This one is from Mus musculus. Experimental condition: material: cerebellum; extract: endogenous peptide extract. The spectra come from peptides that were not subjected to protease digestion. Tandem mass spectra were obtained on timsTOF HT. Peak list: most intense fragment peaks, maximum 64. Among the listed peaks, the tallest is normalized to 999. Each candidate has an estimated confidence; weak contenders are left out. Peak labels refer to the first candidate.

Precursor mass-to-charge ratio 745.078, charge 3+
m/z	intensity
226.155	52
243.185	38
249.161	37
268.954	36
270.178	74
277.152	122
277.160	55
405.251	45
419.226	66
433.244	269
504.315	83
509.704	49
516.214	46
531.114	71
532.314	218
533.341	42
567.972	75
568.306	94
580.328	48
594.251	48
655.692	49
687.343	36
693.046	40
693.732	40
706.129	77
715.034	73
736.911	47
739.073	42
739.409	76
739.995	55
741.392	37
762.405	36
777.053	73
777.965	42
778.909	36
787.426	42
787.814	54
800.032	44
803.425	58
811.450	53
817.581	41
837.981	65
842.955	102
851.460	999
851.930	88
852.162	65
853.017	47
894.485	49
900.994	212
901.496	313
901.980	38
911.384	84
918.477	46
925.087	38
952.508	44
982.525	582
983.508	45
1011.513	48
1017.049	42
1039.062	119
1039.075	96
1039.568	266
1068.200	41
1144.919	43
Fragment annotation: 762.405 -> y5 | 851.460 -> y13²⁺ | 900.994 -> y14²⁺ | 982.525 -> y15²⁺ | 1039.062 -> y16²⁺ | 693.046 -> y16³⁺ | 270.178 -> b3 | 433.244 -> b4 | 532.314 -> b5 | 405.251 -> a4 | 504.315 -> a5 | 739.073 -> precursor-H2O³⁺ | 739.409 -> precursor-NH3³⁺ | 901.496 -> y14²⁺ M+1 | 1039.568 -> y16²⁺ M+1
Proposed peptide: GVIYVPLTDKEKQWSRWK
Estimated probability: 0.90
Chemical formula: C105H161N27O27
Cleavages seen: 5 of 17
Protein's organism: Mus musculus